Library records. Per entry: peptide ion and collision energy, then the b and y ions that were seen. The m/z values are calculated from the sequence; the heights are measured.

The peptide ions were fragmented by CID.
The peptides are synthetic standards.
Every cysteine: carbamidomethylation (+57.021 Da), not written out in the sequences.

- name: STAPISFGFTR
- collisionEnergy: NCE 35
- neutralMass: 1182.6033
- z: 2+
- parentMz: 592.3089
|m/z|Relative intensity|annotation|
|:-:|:-:|:-:|
|175.1190|1|y1|
|189.0870|1|b2|
|260.1241|2|b3|
|276.1666|2|y2|
|357.1768|1|b4|
|414.2242|1|y7 2+|
|423.2350|3|y3|
|462.7505|100|y8 2+|
|470.2609|4|b5|
|480.2565|10|y4|
|498.2691|60|y9 2+|
|548.7929|1|y10 2+|
|557.2930|3|b6|
|627.3250|8|y5|
|704.3614|3|b7|
|714.3569|16|y6|
|761.3828|1|b8|
|827.4410|3|y7|
|908.4512|1|b9|
|924.4938|43|y8|
|995.5309|8|y9|
|1009.4989|1|b10|
|1096.5786|1|y10|

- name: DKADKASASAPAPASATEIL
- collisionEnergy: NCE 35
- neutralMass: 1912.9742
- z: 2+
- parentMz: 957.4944
|m/z|Relative intensity|annotation|
|:-:|:-:|:-:|
|315.1663|2|b3|
|374.2286|1|y3|
|430.1932|5|b4|
|473.2354|1|b10 2+|
|475.2762|1|y4|
|546.3134|1|y5|
|557.2804|9|b12 2+|
|558.2882|7|b5|
|605.8068|1|b13 2+|
|629.3253|5|b6|
|633.3454|2|y6|
|641.3253|1|b14 2+|
|704.3825|1|y7|
|716.3574|8|b7|
|720.3599|5|b16 2+|
|742.9014|1|y16 2+|
|770.8837|7|b17 2+|
|787.3945|23|b8|
|800.4149|2|y17 2+|
|801.4352|53|y8|
|835.4050|52|b18 2+|
|835.9334|52|y18 2+|
|872.4724|4|y9|
|874.4265|40|b9|
|891.9471|100|b19 2+|
|899.9809|21|y19 2+|
|945.4636|60|b10|
|969.5251|42|y10|
|1040.5623|22|y11|
|1042.5164|5|b11|
|1113.5535|65|b12|
|1127.5942|14|y12|
|1198.6313|6|y13|
|1210.6062|2|b13|
|1281.6433|20|b14|
|1285.6635|6|y14|
|1356.7006|4|y15|
|1368.6754|6|b15|
|1439.7125|8|b16|
|1484.7955|8|y16|
|1540.7601|3|b17|
|1599.8224|3|y17|
|1669.8027|1|b18|
|1670.8595|4|y18|
|1782.8868|1|b19|

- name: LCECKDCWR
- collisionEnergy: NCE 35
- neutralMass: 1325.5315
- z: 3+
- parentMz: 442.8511
|m/z|Relative intensity|annotation|
|:-:|:-:|:-:|
|175.1190|14|y1|
|181.1028|1|y2 2+|
|261.1181|1|y3 2+|
|274.1220|23|b2|
|318.6316|1|y4 2+|
|346.1487|2|b5 2+|
|361.1983|3|y2|
|382.6790|5|y5 2+|
|403.1646|9|b3|
|403.6622|9|b6 2+|
|462.6944|22|y6 2+|
|483.6775|1|b7 2+|
|521.2289|7|y3|
|527.2157|81|y7 2+|
|563.1953|2|b4|
|607.2310|100|y8 2+|
|636.2559|6|y4|
|691.2902|1|b5|
|764.3508|1|y5|
|806.3171|1|b6|
|924.3815|1|y6|

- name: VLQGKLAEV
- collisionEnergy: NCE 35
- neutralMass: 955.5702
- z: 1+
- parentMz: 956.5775
|m/z|Relative intensity|annotation|
|:-:|:-:|:-:|
|341.2183|5|b3|
|398.2398|5|b4|
|431.2500|1|y4|
|526.3348|17|b5|
|559.3450|4|y5|
|616.3665|13|y6|
|639.4188|48|b6|
|710.4559|60|b7|
|744.4250|7|y7|
|839.4985|100|b8|
|857.5091|6|y8|

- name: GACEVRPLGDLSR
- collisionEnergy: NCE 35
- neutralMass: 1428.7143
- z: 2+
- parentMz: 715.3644
|m/z|Relative intensity|annotation|
|:-:|:-:|:-:|
|262.1510|2|y2|
|289.0965|2|b3|
|337.1580|1|b6 2+|
|375.2350|53|y3|
|379.2138|1|y7 2+|
|418.1391|4|b4|
|442.2263|1|b8 2+|
|457.2643|3|y8 2+|
|490.2620|4|y4|
|506.7986|36|y9 2+|
|517.2075|4|b5|
|528.2505|3|b10 2+|
|547.2834|5|y5|
|571.3198|6|y10 2+|
|584.7926|3|b11 2+|
|628.3086|4|b12 2+|
|651.3351|4|y11 2+|
|660.3675|4|y6|
|673.3086|22|b6|
|686.8537|8|y12 2+|
|757.4203|42|y7|
|770.3614|4|b7|
|883.4454|6|b8|
|913.5214|1|y8|
|940.4669|9|b9|
|1012.5898|2|y9|
|1055.4939|100|b10|
|1141.6324|1|y10|
|1168.5779|6|b11|
|1255.6100|10|b12|
|1301.6631|1|y11|

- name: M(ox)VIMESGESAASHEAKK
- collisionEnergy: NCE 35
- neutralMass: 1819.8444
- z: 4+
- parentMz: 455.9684
|m/z|Relative intensity|annotation|
|:-:|:-:|:-:|
|138.1075|1|y2 2+|
|147.1128|8|y1|
|159.1007|6|y4 3+|
|233.7977|1|y6 3+|
|238.1474|1|y4 2+|
|247.1111|10|b2|
|275.2078|3|y2|
|281.1557|2|y8 3+|
|310.1664|25|y9 3+|
|346.2449|2|y3|
|350.1928|8|y6 2+|
|353.1806|5|y10 3+|
|360.1952|17|b3|
|372.1878|33|y11 3+|
|385.7114|30|y7 2+|
|401.1984|63|y12 3+|
|421.2299|39|y8 2+|
|444.2126|21|y13 3+|
|464.7460|100|y9 2+|
|487.8928|6|y14 3+|
|491.2356|28|b4|
|525.5875|34|y15 3+|
|529.2673|56|y10 2+|
|557.7780|86|y11 2+|
|558.9202|9|b16 3+|
|601.2940|54|y12 2+|
|612.3464|6|y5|
|620.2783|42|b5|
|665.8153|8|y13 2+|
|673.7894|1|b13 2+|
|699.3784|4|y6|
|707.3102|13|b6|
|738.3107|1|b14 2+|
|764.3317|18|b7|
|770.4155|1|y7|
|773.8292|1|b15 2+|
|837.4118|1|y16 2+|
|837.8767|1|b16 2+|
|893.3743|3|b8|
|928.4847|1|y9|
|980.4064|1|b9|
|1057.5272|1|y10|
|1114.5487|1|y11|

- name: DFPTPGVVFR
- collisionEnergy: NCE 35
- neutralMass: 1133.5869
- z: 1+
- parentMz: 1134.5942
|m/z|Relative intensity|annotation|
|:-:|:-:|:-:|
|322.1874|1|y2|
|421.2558|1|y3|
|520.3242|1|y4|
|558.2559|1|b5|
|577.3456|1|y5|
|615.2773|1|b6|
|674.3984|2|y6|
|714.3457|1|b7|
|775.4461|1|y7|
|813.4141|1|b8|
|872.4988|4|y8|
|960.4825|1|b9|
|1019.5673|100|y9|

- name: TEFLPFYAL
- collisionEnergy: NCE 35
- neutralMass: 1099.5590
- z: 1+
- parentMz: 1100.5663
|m/z|Relative intensity|annotation|
|:-:|:-:|:-:|
|366.2024|2|y3|
|378.1660|1|b3|
|491.2500|4|b4|
|513.2708|1|y4|
|588.3028|2|b5|
|610.3235|85|y5|
|723.4076|13|y6|
|735.3712|9|b6|
|870.4760|23|y7|
|898.4345|44|b7|
|969.4716|100|b8|
|999.5186|1|y8|

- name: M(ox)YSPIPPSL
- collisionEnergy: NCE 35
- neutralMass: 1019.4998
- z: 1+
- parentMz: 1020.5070
|m/z|Relative intensity|annotation|
|:-:|:-:|:-:|
|311.1060|1|b2|
|316.1867|4|y3|
|398.1380|2|b3|
|413.2395|100|y4|
|495.1908|1|b4|
|526.3235|1|y5|
|608.2748|9|b5|
|623.3763|17|y6|
|705.3276|2|b6|
|710.4083|11|y7|
|802.3804|1|b7|
|889.4124|10|b8|

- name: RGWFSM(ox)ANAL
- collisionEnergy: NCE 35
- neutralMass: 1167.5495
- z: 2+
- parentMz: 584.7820
|m/z|Relative intensity|annotation|
|:-:|:-:|:-:|
|203.1390|3|y2|
|214.1299|1|b2|
|317.1819|1|y3|
|388.2191|3|y4|
|391.1761|1|b6 2+|
|400.2092|3|b3|
|426.6947|1|b7 2+|
|483.7162|8|b8 2+|
|519.2347|100|b9 2+|
|535.2545|3|y5|
|547.2776|14|b4|
|622.2865|3|y6|
|634.3096|2|b5|
|769.3549|2|y7|
|781.3450|7|b6|
|852.3821|5|b7|
|955.4342|1|y8|
|966.4250|9|b8|
|1012.4557|1|y9|
|1037.4622|6|b9|

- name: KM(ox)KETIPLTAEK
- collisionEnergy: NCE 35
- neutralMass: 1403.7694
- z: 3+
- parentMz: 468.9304
|m/z|Relative intensity|annotation|
|:-:|:-:|:-:|
|147.1128|3|y1|
|174.0999|1|y3 2+|
|202.6199|1|b3 2+|
|267.1412|1|b4 2+|
|276.1376|3|b2|
|276.1554|3|y2|
|281.1658|1|y5 2+|
|317.6651|4|b5 2+|
|329.6921|86|y6 2+|
|347.1925|3|y3|
|374.2071|33|b6 2+|
|386.2342|4|y7 2+|
|404.2326|5|b3|
|422.7335|3|b7 2+|
|436.7580|7|y8 2+|
|448.2402|22|y4|
|479.2755|2|b8 2+|
|501.2793|1|y9 2+|
|529.7994|2|b9 2+|
|533.2752|5|b4|
|561.3243|9|y5|
|565.3179|5|b10 2+|
|565.3268|5|y10 2+|
|629.8392|12|b11 2+|
|634.3229|3|b5|
|638.8445|11|y11 2+|
|658.3770|100|y6|
|747.4069|32|b6|
|771.4611|2|y7|
|844.4597|1|b7|
|872.5088|1|y8|
|957.5438|1|b8|
|1001.5513|1|y9|
|1058.5914|1|b9|
|1129.6285|1|b10|
|1129.6464|1|y10|

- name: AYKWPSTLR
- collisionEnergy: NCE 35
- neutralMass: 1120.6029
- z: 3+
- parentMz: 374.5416
|m/z|Relative intensity|annotation|
|:-:|:-:|:-:|
|144.6051|1|y2 2+|
|175.1190|2|y1|
|195.1290|1|y3 2+|
|235.1077|28|b2|
|238.6450|1|y4 2+|
|275.1446|4|b4 2+|
|287.1714|8|y5 2+|
|288.2030|5|y2|
|323.6710|7|b5 2+|
|367.1870|13|b6 2+|
|380.2110|1|y6 2+|
|389.2507|18|y3|
|417.7109|1|b7 2+|
|444.2585|100|y7 2+|
|474.2529|1|b8 2+|
|476.2827|9|y4|
|525.7902|22|y8 2+|
|549.2820|4|b4|
|573.3355|6|y5|
|646.3348|1|b5|
|733.3668|1|b6|
|759.4148|4|y6|
|834.4145|1|b7|